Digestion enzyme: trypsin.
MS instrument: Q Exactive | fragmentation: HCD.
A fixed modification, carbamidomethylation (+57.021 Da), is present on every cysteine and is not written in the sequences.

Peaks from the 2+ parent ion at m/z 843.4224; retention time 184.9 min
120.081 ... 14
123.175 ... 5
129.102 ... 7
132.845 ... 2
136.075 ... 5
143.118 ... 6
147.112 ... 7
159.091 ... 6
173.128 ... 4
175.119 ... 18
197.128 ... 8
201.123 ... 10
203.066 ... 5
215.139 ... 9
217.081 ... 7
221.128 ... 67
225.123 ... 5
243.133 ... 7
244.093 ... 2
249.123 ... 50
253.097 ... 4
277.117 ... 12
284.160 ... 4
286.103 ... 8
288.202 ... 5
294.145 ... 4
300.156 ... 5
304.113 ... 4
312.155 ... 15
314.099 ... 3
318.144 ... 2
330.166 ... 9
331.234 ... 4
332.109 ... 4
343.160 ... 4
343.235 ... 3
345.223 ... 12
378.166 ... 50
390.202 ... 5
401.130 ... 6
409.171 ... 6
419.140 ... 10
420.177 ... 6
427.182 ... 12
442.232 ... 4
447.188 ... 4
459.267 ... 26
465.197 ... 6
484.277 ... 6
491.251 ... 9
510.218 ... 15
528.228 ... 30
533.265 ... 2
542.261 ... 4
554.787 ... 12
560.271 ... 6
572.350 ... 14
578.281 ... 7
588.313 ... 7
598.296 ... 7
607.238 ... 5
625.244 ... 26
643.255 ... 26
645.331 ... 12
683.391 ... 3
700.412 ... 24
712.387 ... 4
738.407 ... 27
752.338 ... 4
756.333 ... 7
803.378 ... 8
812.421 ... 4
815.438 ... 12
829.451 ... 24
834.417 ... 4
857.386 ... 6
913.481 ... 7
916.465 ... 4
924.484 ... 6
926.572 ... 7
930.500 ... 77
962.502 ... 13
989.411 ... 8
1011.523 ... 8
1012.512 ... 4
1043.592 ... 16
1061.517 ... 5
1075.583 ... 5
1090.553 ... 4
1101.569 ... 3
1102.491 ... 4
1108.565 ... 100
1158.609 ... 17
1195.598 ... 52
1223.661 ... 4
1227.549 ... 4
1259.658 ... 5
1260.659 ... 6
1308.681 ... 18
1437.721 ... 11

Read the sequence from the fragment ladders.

Since the precursor at m/z 843.4224 has charge 2+, its neutral mass is 1684.830 Da.

y fragments, read from the C-terminus, starting with one water and one proton (19.018):
y1 175.119: +156.101 = R
y2 288.202: +113.083 = L/I
y3 345.223: +57.021 = G
y4 459.267: +114.044 = N
y5 572.350: +113.083 = L/I
y6 700.412: +128.062 = Q
y7 829.451: +129.039 = E
y8 930.500: +101.049 = T
y9 1043.592: +113.092 = L/I
y10 1158.609: +115.017 = D
y11 1259.658: +101.049 = T
From the final y ion to the whole peptide (MH+): 426.18 = a stretch of undetermined residues

b series from the N-terminal end, starting value H+ (1.007):
b(n) 225.123: +224.116 = a stretch of undetermined residues
b(n) 312.155: +87.032 = S
b(n) 427.182: +115.027 = D
b(n) 528.228: +101.046 = T
b(n) 643.255: +115.027 = D
b(n) 756.333: +113.078 = L/I
b(n) 857.386: +101.053 = T

Reading, N- to C-terminus: [224.116]SDTDLTEQLNGLR (unresolved stretches are given as masses). Each L may be isoleucine.

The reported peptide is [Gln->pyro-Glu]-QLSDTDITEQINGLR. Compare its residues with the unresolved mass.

- [Gln->pyro-Glu]-QL: calculated 224.116, observed 224.116
Whole peptide: calculated 1684.827 Da, measured 1684.830.

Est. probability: 99%
Peak labels: 175.119 is y_1 +R | 288.202 is y_2 +L | 345.223 is y_3 +G | 459.267 is y_4 +N | 572.350 is y_5 +I | 700.412 is y_6 +Q | 829.451 is y_7 +E | 930.500 is y_8 +T | 1043.592 is y_9 +I | 1158.609 is y_10 +D | 1259.658 is y_11 +T | 225.123 is b_2 +[Gln->pyro-Glu]-QL | 312.155 is b_3 +S | 427.182 is b_4 +D | 528.228 is b_5 +T | 643.255 is b_6 +D | 756.333 is b_7 +I | 857.386 is b_8 +T | 812.421 is y_7-NH3 | 913.481 is y_8-NH3 | 294.145 is b_3-H2O | 409.171 is b_4-H2O | 510.218 is b_5-H2O | 625.244 is b_6-H2O | 197.128 is a_2 | 284.160 is a_3 | 834.417 is precursor-H2O++ | 286.103 is internal SDT-H2O | 304.113 is internal SDT | 314.099 is internal DTD-H2O | 330.166 is internal TDI | 332.109 is internal DTD | 419.140 is internal SDTD | 1260.659 is y_11 isotope